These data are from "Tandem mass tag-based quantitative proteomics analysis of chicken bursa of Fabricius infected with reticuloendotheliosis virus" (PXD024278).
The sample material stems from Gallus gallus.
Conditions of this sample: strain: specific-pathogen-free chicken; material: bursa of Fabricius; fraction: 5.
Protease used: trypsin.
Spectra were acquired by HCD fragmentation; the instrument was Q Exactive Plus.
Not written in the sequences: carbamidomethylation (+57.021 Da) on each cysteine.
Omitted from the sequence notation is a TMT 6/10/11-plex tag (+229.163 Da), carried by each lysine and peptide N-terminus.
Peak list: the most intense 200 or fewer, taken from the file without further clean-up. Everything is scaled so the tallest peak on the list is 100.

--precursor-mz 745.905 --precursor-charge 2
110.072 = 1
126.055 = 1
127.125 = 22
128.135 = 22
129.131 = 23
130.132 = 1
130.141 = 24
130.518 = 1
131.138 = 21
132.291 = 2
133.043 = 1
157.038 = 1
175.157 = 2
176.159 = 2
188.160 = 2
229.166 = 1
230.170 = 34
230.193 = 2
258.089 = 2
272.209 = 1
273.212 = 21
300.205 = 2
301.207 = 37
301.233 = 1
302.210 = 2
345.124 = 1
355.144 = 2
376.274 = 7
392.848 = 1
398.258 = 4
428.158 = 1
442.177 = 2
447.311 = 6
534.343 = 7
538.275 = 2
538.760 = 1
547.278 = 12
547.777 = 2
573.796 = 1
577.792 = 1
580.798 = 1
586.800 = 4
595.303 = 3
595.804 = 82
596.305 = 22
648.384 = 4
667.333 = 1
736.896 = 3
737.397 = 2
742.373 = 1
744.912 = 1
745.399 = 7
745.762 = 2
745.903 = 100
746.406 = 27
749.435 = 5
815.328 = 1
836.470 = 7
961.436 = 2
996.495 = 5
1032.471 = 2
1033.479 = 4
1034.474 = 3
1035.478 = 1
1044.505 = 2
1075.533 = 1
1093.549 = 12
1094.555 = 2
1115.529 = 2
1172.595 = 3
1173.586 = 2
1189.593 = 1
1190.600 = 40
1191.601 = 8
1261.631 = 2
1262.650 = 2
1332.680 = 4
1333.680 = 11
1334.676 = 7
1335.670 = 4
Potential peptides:
1) APPCSTNSAK - secure
Monoisotopic mass: 1489.7965 Da; Bond coverage: 9 of 9; Taxon: Gallus gallus; Residues the ladder does not order: none
Peak annotations: 376.274: y(1); 447.311: y(2); 534.343: y(3); 648.384: y(4); 749.435: y(5); 836.470: y(6); 996.495: y(7); 1093.549: y(8); 547.278: y(8)^2+; 1190.600: y(9); 595.804: y(9)^2+; 301.207: b(1); 398.258: b(2); 742.373: b(5); 1044.505: b(8); 1115.529: b(9); 1075.533: y(8)-18; 538.275: y(8)-18^2+; 538.760: y(8)-17^2+; 1172.595: y(9)-18; 586.800: y(9)-18^2+; 273.212: a(1); 736.896: prec-18^2+; 745.903: prec^2+; 258.089: int PC; 345.124: int PCS; 355.144: int PPC; 442.177: int PPCS; 133.043: imm. C(cam); 230.170: whole tag; 127.125: reporter ion; 128.135: reporter ion; 129.131: reporter ion; 130.132: reporter ion; 130.141: reporter ion; 131.138: reporter ion; 302.210: b(1) isotope; 547.777: y(8)^2+ isotope; 596.305: y(9)^2+ isotope; 737.397: prec-18^2+ isotope; 746.406: prec^2+ isotope; 1094.555: y(8) isotope; 1191.601: y(9) isotope